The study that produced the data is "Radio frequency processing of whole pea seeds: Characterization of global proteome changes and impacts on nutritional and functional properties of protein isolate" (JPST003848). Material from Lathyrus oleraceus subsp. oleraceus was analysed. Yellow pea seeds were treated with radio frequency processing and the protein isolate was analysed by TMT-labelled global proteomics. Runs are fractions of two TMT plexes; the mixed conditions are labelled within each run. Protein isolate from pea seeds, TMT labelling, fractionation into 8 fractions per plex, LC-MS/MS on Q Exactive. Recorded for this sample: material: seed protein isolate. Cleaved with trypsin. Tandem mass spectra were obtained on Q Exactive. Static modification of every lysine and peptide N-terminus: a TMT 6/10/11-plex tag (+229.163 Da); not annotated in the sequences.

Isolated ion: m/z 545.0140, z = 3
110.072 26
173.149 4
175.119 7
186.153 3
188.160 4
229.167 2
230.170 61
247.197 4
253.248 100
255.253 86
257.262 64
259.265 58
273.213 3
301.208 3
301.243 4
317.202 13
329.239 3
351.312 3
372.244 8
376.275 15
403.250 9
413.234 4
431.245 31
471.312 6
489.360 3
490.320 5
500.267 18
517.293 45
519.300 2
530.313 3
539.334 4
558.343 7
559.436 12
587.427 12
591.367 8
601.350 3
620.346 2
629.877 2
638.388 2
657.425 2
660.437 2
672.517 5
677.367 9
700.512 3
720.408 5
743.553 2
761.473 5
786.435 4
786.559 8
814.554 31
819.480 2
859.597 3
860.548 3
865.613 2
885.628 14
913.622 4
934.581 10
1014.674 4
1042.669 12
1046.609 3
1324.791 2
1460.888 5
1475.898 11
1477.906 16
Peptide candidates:
- KLNVETNK [confident, 99%]
Modifications: only the fixed ones | Molecular formula: C64[13C]12H132N15[15N]3O20 | Theoretical neutral mass: 1632.0179 Da | Matched intensity: 26% | Backbone bonds with an ion: 7 of 7 | Organism: Pisum sativum | Stretches of unproven order: none
Assigned peaks: 376.275 -> y1; 490.320 -> y2; 591.367 -> y3; 720.408 -> y4; 819.480 -> y5; 1046.609 -> y7; 587.427 -> b1; 700.512 -> b2; 814.554 -> b3; 913.622 -> b4; 1042.669 -> b5; 559.436 -> a1; 672.517 -> a2; 786.559 -> a3; 885.628 -> a4; 1014.674 -> a5; 539.334 -> p-NH3^3; 230.170 -> whole tag